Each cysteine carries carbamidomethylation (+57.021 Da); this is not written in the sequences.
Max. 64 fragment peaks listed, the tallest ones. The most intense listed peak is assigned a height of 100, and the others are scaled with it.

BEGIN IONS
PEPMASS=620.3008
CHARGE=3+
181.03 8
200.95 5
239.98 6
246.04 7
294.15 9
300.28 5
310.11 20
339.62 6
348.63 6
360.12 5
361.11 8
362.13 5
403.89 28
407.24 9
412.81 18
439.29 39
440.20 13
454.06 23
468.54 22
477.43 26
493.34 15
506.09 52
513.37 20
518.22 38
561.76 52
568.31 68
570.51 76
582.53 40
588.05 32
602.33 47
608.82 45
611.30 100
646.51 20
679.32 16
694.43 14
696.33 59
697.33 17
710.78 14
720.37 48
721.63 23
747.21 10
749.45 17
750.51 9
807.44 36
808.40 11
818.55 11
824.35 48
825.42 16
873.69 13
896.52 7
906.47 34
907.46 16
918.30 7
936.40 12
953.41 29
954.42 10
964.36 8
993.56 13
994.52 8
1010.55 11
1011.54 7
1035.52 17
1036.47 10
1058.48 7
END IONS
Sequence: IK[Label:2H(4)]DMDLWEQQEEER[Label:13C(6)] (very high)
Modified residues: a SILAC label on K2 and a heavy SILAC label on R14
Elemental formula: C72[13C]6H117[2H]4N21O29S
Share of listed intensity explained: 55%
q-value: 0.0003
Species: Homo sapiens
Peak labels: y2 at 310.11, y3 at 439.29, y4 at 568.31, y5 at 696.33, y5++ at 348.63, y6 at 824.35, y6++ at 412.81, y7 at 953.41, y7++ at 477.43, y8++ at 570.51, y12++ at 807.44, y13++ at 873.69, b6 at 720.37, b7 at 906.47, b7++ at 454.06, b8 at 1035.52, b8++ at 518.22, b9++ at 582.53, b10++ at 646.51, b11++ at 710.78, y5-NH3 at 679.32, y7-NH3 at 936.40, y1 or b3++ at 181.03, y3 isotope at 440.20, y5 isotope at 697.33, y6 isotope at 825.42, b7 isotope at 907.46, y7 isotope at 954.42, b8 isotope at 1036.47

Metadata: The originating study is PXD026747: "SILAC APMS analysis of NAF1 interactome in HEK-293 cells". Sampled organism(s): Homo sapiens. The sample: strain: Flp-In T-REx 293; material: cells; time: 3 h induction. The proteins were cleaved with trypsin. Acquisition instrument: LTQ Orbitrap Elite. Expect fragment mass errors of up to 0.5 m/z.